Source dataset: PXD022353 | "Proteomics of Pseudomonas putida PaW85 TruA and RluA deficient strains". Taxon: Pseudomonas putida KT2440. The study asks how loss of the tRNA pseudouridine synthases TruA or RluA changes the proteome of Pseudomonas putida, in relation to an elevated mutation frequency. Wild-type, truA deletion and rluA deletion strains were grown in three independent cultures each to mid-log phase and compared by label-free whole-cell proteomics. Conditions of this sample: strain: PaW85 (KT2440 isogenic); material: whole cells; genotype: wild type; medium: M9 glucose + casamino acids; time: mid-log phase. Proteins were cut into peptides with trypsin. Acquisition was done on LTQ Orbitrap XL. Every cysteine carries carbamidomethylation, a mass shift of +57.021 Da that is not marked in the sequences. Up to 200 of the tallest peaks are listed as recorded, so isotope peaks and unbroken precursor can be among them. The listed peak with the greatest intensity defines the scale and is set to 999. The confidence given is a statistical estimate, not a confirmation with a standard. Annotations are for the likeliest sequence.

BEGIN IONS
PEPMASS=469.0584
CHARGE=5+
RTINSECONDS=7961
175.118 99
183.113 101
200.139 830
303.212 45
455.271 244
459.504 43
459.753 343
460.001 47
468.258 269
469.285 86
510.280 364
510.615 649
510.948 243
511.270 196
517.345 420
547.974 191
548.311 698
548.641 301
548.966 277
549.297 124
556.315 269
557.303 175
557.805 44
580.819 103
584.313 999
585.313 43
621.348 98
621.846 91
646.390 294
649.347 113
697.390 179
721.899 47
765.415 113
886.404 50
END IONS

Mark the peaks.
175.118,y1 +R
303.212,y2 +K
517.345,y4 +TI
646.390,y5 +E
580.819,y10(2+)
649.347,y11(2+) +H
511.270,y13(3+) +AY
548.966,y14(3+) +L
455.271,b4
584.313,b5 +E
697.390,b6 +L
200.139,y3-NH3(2+)
556.315,a5
549.297,y14(3+) iso1
585.313,b5 iso1

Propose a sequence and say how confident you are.
ARLNELLAYHTGQDLETIKR
Reliability: confident
Alternative assignments: none close

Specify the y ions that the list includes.
y1, y2, y4, y5, y10, y11, y13 and y14.

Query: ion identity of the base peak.
What appears at m/z 584.313 is b5, namely the first 5 residues (ARLNE), charge 1+.

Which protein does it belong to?
ATP-dependent Clp protease proteolytic subunit (clpP, Q88KJ0), residues 164 to 183.

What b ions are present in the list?
b4, b5 and b6.